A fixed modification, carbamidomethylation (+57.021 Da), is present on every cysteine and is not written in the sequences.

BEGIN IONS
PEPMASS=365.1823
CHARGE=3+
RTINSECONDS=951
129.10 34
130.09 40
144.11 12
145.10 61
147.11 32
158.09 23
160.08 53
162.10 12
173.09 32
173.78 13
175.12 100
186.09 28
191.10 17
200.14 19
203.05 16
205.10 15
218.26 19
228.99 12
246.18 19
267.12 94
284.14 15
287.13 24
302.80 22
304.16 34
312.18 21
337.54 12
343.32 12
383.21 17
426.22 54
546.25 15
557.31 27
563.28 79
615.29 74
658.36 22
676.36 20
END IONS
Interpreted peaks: 175.12 -> y1, 312.18 -> y2, 426.22 -> y3, 563.28 -> y4, 676.36 -> y5, 158.09 -> y1-NH3, 546.25 -> y4-NH3, 205.10 -> a2, 287.13 -> int. TAN
Best hit: MTANIHNHR (prob. 99%)
Modified residues: none | Formula: C44H72N18O13S | Mass error: +0.3 ppm | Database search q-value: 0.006 | Organism: Proteus mirabilis | Measured neutral mass: 1092.525 Da | Order not fixed by the main ion series: M1-N4

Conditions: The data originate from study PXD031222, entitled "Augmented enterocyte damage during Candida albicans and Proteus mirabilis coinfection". The study covers Candida albicans and Proteus mirabilis HI4320. Experimental condition: strain: HI4320; medium: KBM cell culture medium; treatment: none (unconditioned medium); time: 5 h. Peptides were generated by digestion with trypsin. The mass spectrometer used for acquisition was Q Exactive HF.